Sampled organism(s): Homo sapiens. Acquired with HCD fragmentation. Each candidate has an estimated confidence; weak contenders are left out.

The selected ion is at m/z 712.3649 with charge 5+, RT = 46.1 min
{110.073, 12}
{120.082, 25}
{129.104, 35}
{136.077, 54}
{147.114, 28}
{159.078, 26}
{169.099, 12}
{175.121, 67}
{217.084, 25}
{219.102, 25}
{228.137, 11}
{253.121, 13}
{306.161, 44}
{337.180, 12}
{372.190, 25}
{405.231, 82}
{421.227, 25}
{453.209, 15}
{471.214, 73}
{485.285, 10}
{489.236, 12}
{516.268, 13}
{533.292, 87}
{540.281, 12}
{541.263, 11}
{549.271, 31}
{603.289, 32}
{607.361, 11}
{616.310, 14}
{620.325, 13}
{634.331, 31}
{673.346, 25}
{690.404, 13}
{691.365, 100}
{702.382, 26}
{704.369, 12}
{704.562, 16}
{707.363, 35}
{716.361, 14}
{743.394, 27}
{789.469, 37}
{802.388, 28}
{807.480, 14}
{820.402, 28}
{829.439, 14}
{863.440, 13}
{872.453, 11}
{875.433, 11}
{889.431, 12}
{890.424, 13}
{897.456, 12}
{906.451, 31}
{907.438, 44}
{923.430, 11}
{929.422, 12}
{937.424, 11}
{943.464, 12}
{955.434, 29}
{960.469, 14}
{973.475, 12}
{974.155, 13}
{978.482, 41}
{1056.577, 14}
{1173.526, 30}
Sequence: ANTVPPTQPFLEGGGTRKQDC[+57.0215]VLLASEGTQVMR, probability 90%
PTMs: carbamidomethylation on C21; Calculated mass: 3556.7766 Da; Precursor error: +3.2 ppm; Bond coverage: 9 of 32; Source protein: PDCD10 and GCKIII kinases-associated protein 1 (PGCKA1, Q8IY42); Location: 127-159; Species: Homo sapiens; Measured neutral mass: 3556.788 Da; Residues whose order the peaks leave open: A1-L24
Fragment ions: 691.365 = y6, 533.292 = y4, 405.231 = y3, 175.121 = y1, 306.161 = y2, 907.438 = y8, 978.482 = y9, 634.331 = y5, 820.402 = y7, 802.388 = y7-H2O, 159.078 = GT internal, 217.084 = SE internal, 120.082 = immonium F, 372.190 = KQD internal, 673.346 = y6-H2O, 960.469 = y9-H2O, 516.268 = y4-NH3, 890.424 = y8-NH3, 337.180 = y6-H2O²⁺, 889.431 = y8-H2O, 228.137 = QV internal